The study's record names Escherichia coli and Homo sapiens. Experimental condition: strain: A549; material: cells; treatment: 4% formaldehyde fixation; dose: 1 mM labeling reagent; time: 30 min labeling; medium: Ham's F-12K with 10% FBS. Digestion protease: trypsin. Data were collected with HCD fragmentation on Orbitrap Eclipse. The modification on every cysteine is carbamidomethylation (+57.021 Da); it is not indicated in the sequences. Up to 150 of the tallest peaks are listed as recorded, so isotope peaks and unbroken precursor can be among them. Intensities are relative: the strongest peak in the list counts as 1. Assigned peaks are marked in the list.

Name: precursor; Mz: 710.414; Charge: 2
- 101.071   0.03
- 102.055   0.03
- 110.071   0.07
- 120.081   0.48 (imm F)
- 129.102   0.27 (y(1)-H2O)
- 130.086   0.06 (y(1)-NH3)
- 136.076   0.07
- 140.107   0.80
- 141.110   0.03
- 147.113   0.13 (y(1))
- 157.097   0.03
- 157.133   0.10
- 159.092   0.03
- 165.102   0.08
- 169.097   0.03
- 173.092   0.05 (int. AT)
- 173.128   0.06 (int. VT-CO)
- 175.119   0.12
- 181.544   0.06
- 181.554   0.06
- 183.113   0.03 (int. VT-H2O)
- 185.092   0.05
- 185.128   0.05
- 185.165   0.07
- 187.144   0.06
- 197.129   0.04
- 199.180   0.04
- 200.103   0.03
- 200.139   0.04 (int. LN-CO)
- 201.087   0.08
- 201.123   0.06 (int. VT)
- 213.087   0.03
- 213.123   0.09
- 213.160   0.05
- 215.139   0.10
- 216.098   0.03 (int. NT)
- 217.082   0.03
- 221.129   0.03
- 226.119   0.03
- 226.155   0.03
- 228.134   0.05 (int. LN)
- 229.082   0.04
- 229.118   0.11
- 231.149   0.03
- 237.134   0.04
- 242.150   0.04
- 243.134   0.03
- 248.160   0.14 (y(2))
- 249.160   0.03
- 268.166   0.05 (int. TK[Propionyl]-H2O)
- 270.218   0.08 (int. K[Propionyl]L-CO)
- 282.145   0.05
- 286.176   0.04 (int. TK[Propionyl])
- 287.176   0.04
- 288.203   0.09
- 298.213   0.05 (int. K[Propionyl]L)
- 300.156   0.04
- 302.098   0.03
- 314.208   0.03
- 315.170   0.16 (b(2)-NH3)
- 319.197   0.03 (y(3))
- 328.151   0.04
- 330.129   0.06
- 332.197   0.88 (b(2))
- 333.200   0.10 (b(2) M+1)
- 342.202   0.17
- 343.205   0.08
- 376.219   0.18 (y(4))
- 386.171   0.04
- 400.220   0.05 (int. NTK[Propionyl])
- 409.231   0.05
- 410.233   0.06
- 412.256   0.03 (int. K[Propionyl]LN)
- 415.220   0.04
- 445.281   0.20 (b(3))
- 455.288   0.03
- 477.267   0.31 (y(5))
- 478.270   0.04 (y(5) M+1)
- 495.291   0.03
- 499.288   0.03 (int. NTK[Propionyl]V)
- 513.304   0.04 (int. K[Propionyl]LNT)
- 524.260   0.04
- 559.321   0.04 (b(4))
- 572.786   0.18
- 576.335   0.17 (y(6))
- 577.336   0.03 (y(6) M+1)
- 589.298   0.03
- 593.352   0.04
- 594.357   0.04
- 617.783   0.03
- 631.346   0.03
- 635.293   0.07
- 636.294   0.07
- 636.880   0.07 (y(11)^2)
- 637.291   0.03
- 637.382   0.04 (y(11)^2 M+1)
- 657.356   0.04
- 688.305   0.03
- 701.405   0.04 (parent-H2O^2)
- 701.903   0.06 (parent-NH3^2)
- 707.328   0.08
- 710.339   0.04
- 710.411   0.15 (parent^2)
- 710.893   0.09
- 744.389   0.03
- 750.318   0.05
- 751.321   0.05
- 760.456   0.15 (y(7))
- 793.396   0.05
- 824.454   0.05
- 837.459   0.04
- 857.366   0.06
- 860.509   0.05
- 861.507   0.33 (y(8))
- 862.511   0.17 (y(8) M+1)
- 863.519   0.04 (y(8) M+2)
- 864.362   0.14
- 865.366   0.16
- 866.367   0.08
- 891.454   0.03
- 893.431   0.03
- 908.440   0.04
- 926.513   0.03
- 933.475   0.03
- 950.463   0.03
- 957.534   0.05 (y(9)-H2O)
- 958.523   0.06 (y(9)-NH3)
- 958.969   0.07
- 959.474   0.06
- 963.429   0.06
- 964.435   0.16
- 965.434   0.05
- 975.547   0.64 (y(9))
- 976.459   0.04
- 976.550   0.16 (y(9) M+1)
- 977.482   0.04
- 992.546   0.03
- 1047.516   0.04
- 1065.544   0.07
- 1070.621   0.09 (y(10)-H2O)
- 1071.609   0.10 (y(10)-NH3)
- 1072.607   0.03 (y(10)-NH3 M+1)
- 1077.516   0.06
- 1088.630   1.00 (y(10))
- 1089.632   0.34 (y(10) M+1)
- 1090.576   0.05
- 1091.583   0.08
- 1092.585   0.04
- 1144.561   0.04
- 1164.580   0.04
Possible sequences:
1. FK[Propionyl]LNTK[Propionyl]VTGATK, 90%
PTMs: propionylation on K2 and propionylation on K6
Chemical formula: C65H110N16O19
Protein: Dihydrolipoyl dehydrogenase, mitochondrial (DLD, P09622)
Neutral mass: 1418.813 Da
Residues the ladder does not order: none